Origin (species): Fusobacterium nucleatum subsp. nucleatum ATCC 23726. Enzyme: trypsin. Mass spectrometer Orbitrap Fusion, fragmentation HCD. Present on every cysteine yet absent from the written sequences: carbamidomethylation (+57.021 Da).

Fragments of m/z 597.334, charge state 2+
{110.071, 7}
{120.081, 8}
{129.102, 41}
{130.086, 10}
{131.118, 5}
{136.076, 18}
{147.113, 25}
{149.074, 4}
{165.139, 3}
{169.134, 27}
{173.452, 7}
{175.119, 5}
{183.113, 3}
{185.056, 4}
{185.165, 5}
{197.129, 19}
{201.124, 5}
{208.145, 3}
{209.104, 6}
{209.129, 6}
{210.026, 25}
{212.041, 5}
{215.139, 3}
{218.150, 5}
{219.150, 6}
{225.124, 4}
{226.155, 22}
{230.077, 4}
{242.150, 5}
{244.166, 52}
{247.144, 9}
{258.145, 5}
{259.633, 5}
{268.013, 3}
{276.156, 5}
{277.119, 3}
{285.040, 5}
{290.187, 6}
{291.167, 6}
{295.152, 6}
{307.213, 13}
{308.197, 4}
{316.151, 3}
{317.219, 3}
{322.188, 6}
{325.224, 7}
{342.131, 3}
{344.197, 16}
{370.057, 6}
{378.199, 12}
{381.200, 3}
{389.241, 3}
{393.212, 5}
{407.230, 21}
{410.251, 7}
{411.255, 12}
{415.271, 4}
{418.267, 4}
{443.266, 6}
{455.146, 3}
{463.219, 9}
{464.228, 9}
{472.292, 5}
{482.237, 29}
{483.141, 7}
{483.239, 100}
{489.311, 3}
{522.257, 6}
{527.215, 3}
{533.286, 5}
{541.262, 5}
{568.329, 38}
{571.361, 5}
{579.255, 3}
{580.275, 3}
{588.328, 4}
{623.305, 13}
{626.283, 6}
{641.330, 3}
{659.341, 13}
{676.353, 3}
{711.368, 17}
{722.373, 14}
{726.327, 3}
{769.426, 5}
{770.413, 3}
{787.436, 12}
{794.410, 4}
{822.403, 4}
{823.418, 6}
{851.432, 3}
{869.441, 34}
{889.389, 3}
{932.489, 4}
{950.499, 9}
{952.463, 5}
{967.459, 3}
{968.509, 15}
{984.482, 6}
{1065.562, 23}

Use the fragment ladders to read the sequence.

The precursor ion at m/z 597.334 carries charge 2+, so its neutral mass is 1192.653 Da.

y ladder from the C-terminus, baseline water + proton = 19.018:
y1 147.113: +128.095 = K
y2 244.166: +97.053 = P
y3 407.230: +163.064 = Y
y4 522.257: +115.027 = D
y5 623.305: +101.048 = T
y6 722.373: +99.068 = V
y7 869.441: +147.068 = F
y8 968.509: +99.068 = V
y9 1065.562: +97.053 = P
Difference between MH+ and the last y ion: 128.10 = K

b ions read from the N-terminal end; the starting point is a proton (1.007):
b2 226.155: +225.148 = a gap that may be K + P (this step gives no order)
b3 325.224: +99.069 = V
b4 472.292: +147.068 = F
b5 571.361: +99.069 = V
b7 787.436: +216.075 = a gap that may be D + T, or E + S (this step gives no order)
b8 950.499: +163.063 = Y
Mass difference, last b ion to MH+ minus H2O: 225.15 = a gap that may be K + P (this step gives no order)

This spectrum was matched to KPVFVTDYPK, which has a computed mass of 1192.649 Da.

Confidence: 0.99
Marked peaks:
mz,ion
244.17,y2
129.10,y1-H2O
869.44,y7
147.11,y1
1065.56,y9
226.16,b2
407.23,y3
136.08,imm Y
344.20,internal PVF
968.51,y8
722.37,y6
623.31,y5
659.34,internal PVFVTD
307.21,b3-H2O
787.44,b7
130.09,y1-NH3
950.50,b8
463.22,internal FVTD
120.08,imm F
325.22,b3
443.27,internal PVFV
209.13,b2-NH3
522.26,y4
472.29,b4
769.43,b7-H2O
571.36,b5
533.29,y9++
588.33,precursor-H2O++
932.49,b8-H2O
308.20,b3-NH3
316.15,internal VTD
770.41,b7-NH3
208.15,b2-H2O
851.43,y7-H2O